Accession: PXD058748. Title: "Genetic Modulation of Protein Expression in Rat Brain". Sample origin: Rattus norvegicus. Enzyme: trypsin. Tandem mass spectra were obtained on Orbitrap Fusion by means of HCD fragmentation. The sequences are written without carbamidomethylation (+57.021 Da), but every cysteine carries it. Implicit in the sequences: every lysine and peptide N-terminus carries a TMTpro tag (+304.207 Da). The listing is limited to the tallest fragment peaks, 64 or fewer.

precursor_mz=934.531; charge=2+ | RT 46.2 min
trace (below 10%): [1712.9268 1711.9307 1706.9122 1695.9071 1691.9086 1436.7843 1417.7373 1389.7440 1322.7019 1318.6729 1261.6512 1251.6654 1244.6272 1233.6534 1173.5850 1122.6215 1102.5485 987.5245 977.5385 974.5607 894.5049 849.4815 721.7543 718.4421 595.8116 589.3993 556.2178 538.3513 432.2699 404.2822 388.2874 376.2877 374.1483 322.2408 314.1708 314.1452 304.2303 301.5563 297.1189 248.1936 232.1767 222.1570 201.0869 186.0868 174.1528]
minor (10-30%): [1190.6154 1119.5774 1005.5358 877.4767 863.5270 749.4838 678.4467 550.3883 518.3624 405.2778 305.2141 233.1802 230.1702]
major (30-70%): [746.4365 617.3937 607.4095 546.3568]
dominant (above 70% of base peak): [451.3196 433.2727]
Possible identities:
  QLAEMQNAAGVK: high
PTMs: only the fixed ones
Chemical formula: C68[13C]14H140N18[15N]4O24S
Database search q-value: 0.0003
Observed mass: 1867.047 Da
Annotated peaks: {"433.27": "b1", "451.32": "y1", "746.44": "b4", "546.36": "b2", "617.39": "b3", "607.41": "y3", "678.45": "y4", "305.21": "tag ion", "405.28": "a1", "877.48": "b5", "1119.58": "b7", "1005.54": "b6", "550.39": "y2", "749.48": "y5", "1190.62": "b8", "518.36": "a2", "863.53": "y6", "589.40": "a3", "718.44": "a4", "1261.65": "b9", "1318.67": "b10", "1417.74": "b11", "1122.62": "y8", "1102.55": "b7-NH3", "314.15": "QNA internal", "432.27": "y6(2+)", "1322.70": "y10", "1251.67": "y9", "1233.65": "y9-H2O", "977.54": "a6", "1244.63": "b9-NH3", "374.15": "MQN internal", "1173.59": "b8-NH3", "186.09": "NA internal", "987.52": "b6-H2O", "849.48": "a5", "1389.74": "a11", "201.09": "AE internal", "974.56": "y7-NH3", "314.17": "LAE internal"}